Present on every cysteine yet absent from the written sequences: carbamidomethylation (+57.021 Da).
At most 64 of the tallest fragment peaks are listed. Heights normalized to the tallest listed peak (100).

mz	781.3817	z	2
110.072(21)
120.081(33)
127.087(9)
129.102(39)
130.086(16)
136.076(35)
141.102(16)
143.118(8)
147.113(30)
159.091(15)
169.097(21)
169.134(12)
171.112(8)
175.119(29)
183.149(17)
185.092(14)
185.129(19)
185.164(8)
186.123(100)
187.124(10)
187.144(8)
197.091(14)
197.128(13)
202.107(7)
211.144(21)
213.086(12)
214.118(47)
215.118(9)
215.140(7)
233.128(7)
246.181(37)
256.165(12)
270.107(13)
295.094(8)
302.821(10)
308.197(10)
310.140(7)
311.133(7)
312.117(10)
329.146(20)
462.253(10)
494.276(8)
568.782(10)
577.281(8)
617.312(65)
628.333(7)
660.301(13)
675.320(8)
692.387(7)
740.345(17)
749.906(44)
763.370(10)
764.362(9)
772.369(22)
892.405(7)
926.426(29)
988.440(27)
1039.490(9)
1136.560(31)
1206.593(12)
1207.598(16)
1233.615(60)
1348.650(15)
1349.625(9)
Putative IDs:
- NVDPPIWYDTDVK (prob. 0.99)
Chemical formula: C72H104N16O23
Theoretical neutral mass: 1560.7460 Da
Bond coverage: 9 of 12
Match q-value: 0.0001
Protein: Protein HID1 (Hid1, Q8R1F6)
Position in protein: 769-781
Taxon: Mus musculus
Observed mass: 1560.749 Da
Annotated peaks: 147.11 y(1); 246.18 y(2); 462.25 y(4); 577.28 y(5); 740.35 y(6); 926.43 y(7); 1136.56 y(9); 568.78 y(9)++; 1233.62 y(10); 617.31 y(10)++; 1348.65 y(11); 214.12 b(2); 329.15 b(3); 129.10 y(1)-H2O; 130.09 y(1)-NH3; 197.09 b(2)-NH3; 311.13 b(3)-H2O; 312.12 b(3)-NH3; 186.12 a(2); 772.37 precursor-H2O++; 183.15 internal PI-CO; 185.09 internal DP-CO; 211.14 internal PI; 213.09 internal DP; 308.20 internal PPI; 310.14 internal DPP; 494.28 internal PPIW; 136.08 imm. Y; 159.09 imm. W; 187.12 a(2) iso1

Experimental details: Source species: Mus musculus. The protein sample was treated with trypsin for digestion. Fragmentation technique: HCD.